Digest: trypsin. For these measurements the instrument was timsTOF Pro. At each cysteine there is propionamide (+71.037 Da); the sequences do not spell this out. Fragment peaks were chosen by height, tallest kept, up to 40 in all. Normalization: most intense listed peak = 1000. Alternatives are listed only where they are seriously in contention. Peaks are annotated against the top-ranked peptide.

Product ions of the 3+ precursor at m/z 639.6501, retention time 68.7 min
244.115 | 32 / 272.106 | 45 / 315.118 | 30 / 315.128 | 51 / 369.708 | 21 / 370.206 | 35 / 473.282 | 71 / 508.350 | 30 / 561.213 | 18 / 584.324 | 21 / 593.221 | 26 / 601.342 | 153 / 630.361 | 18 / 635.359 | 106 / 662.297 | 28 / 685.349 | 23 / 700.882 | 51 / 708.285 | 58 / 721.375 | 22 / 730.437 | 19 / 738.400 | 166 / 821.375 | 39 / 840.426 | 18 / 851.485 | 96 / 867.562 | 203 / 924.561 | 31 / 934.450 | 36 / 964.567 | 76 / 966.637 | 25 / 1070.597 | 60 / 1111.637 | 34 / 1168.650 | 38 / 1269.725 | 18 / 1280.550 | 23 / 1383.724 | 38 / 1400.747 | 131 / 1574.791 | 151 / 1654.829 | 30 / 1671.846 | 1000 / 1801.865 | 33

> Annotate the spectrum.
mz,ion
272.106,int(PC)
369.708,y6 2+
473.282,y4
561.213,int(PCMGT)
601.342,y5
635.359,y11 2+
700.882,y12 2+
708.285,int(PCMGTF)
721.375,y6-NH3
738.400,y6
851.485,y7
964.567,y8
1111.637,y9
1383.724,y12-NH3
1400.747,y12
1574.791,y13
1654.829,y14-NH3
1671.846,y14

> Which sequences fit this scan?
GGMPCMGTFLLHQGIQR [very high, 99%]

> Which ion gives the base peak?
The signal at m/z 1671.846 is annotated y14: the last 14 residues (PCMGTFLLHQGIQR), charge 1+.

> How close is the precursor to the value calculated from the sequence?
Using the theoretical m/z of 639.6479, one obtains an error of +3.4 ppm.

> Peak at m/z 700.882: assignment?
The signal at m/z 700.882 is annotated y12 2+: the last 12 residues (MGTFLLHQGIQR), charge 2+.